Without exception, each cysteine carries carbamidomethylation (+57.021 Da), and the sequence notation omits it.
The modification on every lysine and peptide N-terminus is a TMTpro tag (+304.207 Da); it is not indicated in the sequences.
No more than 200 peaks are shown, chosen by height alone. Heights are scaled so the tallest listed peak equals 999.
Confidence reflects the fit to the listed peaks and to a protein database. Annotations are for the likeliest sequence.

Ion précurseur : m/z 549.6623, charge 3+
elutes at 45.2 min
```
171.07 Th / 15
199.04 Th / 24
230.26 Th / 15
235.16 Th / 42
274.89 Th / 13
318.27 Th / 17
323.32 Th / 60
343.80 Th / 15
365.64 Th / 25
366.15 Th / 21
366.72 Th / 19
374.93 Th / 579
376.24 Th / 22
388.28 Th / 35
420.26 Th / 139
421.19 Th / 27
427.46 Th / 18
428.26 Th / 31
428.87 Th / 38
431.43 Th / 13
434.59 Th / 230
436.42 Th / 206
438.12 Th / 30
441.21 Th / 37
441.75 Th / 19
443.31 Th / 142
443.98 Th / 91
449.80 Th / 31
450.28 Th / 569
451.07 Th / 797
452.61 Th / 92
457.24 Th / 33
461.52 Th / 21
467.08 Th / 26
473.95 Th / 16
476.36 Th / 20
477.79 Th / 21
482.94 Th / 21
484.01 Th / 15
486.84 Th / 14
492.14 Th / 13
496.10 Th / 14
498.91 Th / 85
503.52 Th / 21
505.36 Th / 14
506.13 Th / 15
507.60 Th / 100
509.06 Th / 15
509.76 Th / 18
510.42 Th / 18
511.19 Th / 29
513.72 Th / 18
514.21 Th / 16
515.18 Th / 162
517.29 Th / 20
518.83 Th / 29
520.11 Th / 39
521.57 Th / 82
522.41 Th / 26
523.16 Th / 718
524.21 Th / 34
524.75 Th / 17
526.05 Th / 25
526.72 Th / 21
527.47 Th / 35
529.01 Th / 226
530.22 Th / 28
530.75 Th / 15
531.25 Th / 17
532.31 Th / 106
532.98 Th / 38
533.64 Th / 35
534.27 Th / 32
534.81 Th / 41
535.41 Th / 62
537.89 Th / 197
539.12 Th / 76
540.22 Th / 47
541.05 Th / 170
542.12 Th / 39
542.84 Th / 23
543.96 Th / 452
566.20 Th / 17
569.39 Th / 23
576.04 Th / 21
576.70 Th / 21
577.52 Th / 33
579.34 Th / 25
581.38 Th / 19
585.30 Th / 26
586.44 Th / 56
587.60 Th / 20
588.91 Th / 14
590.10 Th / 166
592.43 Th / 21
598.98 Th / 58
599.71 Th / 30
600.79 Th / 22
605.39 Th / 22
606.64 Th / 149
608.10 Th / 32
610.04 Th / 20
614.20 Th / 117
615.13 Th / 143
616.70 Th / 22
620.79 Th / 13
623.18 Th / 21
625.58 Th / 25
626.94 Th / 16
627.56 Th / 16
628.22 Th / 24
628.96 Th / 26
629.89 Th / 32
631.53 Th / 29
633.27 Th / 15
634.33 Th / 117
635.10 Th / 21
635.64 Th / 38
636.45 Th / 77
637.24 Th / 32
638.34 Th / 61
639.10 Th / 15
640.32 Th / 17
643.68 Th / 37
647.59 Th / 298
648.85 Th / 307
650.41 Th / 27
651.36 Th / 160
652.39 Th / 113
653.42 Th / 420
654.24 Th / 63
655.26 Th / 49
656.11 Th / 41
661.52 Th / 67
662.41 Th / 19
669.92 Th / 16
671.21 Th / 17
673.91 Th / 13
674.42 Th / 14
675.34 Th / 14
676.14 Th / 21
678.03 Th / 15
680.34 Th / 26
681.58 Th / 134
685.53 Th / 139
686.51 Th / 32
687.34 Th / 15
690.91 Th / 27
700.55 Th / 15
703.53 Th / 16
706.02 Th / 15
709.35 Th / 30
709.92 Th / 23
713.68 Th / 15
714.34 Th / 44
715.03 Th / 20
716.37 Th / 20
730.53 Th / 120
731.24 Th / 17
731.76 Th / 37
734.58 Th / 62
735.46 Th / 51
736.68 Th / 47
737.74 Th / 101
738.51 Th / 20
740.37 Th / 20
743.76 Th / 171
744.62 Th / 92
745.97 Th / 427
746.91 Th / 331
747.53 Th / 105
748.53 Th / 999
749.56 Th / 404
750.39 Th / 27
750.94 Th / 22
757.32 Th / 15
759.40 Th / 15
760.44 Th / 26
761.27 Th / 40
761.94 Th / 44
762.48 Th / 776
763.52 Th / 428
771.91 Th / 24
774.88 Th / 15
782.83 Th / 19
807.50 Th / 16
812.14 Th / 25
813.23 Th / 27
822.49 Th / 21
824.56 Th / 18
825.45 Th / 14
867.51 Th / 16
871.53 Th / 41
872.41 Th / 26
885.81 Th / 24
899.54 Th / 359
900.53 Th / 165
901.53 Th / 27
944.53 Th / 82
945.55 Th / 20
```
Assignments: y4^2 374.93, b1 420.26, b1+i 421.19, y5^2 443.31, b5^2 450.28, b6^2 498.91, y6^2 507.60, y2-H2O 532.31, prec-H2O^3 543.96, b8-H2O^2 590.10, b3 634.33, y3 651.36, y4-H2O 730.53, y4 748.53, y4+i 749.56, b4 762.48, b4+i 763.52, b5 899.54, b5+i 900.53
ID: DTLQHPTVK
Probability: 99%
Modified residues: only the fixed ones
Elemental formula: C61[13C]14H125N15[15N]4O21
Bond coverage: 5 of 8
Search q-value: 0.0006
Source protein: Retinal-specific phospholipid-transporting ATPase ABCA4 (Abca4, O35600)
Taxon: Mus musculus
Precursor neutral mass: 1645.965 Da
Residues the ladder does not order: T2-L3, T7-K9

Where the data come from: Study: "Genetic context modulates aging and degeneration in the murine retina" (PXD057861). The sample was taken from Mus musculus. Sample details: material: retina; mixed conditions: nine mouse strains at 4, 12 and 18 months, both sexes, plus pooled carrier channel. The digest was prepared with trypsin. The instrument in this experiment was Orbitrap Eclipse; ions were fragmented by CID. Fragment m/z values are accurate only to about 0.5.